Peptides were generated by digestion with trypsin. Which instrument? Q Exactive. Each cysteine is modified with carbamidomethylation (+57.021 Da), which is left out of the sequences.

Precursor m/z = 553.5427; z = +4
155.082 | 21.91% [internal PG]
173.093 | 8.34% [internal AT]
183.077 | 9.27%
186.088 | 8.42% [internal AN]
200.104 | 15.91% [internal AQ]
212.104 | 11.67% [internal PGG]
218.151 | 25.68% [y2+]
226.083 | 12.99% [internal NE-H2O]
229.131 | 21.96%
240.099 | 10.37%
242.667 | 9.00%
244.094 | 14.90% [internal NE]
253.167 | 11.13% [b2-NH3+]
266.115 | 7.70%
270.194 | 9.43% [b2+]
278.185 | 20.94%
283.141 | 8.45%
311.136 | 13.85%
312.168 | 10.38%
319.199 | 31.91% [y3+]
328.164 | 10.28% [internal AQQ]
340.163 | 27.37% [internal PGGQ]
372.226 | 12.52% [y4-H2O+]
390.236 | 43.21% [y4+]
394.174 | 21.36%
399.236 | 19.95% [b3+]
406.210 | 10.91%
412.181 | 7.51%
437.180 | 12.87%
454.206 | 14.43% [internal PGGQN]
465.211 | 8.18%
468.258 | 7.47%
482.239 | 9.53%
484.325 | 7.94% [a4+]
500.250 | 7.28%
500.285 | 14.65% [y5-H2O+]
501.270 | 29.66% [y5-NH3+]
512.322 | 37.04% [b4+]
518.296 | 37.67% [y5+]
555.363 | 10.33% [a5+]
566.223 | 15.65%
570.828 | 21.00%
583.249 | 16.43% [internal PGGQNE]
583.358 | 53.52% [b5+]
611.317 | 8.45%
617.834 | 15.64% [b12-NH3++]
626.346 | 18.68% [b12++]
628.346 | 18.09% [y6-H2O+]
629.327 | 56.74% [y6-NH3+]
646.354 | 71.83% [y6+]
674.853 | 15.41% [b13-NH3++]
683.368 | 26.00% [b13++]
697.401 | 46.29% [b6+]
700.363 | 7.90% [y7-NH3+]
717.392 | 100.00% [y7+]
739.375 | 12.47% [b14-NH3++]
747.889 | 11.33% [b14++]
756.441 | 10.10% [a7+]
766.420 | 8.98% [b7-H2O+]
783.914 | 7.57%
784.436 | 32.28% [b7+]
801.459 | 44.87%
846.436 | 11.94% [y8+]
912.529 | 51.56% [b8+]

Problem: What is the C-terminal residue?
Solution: Lysine, symbol K.

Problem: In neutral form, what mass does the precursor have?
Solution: Computed: 2210.142 Da. Method: (m/z − 1.00728) × 4.

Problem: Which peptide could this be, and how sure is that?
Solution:
- LRELANSKPGGQNEAQQATAK [99%]

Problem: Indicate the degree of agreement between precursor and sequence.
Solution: From the calculated m/z, 553.5424, an error of +0.6 ppm follows.